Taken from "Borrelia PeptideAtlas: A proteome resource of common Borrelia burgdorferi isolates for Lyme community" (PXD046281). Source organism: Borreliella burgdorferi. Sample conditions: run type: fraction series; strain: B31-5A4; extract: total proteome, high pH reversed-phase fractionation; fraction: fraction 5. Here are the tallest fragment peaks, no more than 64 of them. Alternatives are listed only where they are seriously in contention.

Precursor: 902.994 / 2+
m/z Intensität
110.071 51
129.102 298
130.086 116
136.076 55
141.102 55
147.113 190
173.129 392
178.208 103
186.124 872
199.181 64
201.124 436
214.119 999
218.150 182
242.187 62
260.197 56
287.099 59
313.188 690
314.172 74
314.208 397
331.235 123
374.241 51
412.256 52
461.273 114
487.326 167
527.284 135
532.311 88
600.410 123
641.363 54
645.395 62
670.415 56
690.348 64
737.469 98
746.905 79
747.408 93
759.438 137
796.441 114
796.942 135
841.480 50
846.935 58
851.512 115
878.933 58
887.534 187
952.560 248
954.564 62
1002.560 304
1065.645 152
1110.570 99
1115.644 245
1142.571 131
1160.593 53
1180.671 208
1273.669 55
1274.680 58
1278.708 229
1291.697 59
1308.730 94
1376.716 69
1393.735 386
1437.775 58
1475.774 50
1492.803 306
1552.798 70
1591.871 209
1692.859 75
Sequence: not identified